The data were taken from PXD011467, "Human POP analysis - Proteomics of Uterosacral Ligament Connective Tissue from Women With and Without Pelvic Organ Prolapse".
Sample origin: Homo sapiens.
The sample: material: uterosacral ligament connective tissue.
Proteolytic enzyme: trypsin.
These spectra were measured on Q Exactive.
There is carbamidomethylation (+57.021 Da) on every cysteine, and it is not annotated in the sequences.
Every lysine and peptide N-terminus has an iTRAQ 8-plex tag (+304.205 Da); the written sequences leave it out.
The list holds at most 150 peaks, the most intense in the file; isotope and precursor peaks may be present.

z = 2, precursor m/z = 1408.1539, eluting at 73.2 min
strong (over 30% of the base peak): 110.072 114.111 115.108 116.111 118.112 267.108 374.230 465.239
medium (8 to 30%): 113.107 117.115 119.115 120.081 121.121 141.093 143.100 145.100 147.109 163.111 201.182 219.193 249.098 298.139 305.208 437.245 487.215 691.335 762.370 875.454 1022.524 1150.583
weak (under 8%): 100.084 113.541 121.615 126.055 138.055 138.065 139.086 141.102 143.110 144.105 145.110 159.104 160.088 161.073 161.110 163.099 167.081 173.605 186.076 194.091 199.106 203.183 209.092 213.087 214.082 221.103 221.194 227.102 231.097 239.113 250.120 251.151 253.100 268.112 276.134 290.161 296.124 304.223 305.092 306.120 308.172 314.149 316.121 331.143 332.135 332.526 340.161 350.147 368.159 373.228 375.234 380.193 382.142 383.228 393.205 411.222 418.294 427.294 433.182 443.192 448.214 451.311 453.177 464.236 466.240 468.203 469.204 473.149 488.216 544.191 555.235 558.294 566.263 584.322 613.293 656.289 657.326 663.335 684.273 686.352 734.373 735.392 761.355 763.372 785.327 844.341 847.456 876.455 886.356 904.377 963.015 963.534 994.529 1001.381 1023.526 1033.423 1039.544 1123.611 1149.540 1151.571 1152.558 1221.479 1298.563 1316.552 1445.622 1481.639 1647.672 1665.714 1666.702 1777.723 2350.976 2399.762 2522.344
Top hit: CPEALFQPSFLGMESCGIHETT
Posterior probability: 98%
Modified residues: only the fixed ones
Monoisotopic mass: 2814.2970 Da
Error: -1.3 ppm
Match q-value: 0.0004
Marked peaks:
487.215	y4
657.326	y6
904.377	y8
1033.423	y9
1221.479	y11
1481.639	y13
1665.714	y15
465.239	b1
691.335	b3
762.370	b4
875.454	b5
1022.524	b6
1150.583	b7
469.204	y4-H2O
886.356	y8-H2O
1316.552	y12-H2O
437.245	a1
663.335	a3
734.373	a4
847.456	a5
994.529	a6
298.139	int PEA
305.092	int SCG
308.172	int GIH
331.143	int CGI
380.193	int IHE
411.222	int PEAL
468.203	int CGIH
686.352	int PEALFQ
110.072	imm. H
305.208	intact tag
113.107	tag reporter
114.111	tag reporter
115.108	tag reporter
116.111	tag reporter
117.115	tag reporter
118.112	tag reporter
119.115	tag reporter
121.121	tag reporter
466.240	b1 M+1
488.216	y4 M+1
763.372	b4 M+1
876.455	b5 M+1
1023.526	b6 M+1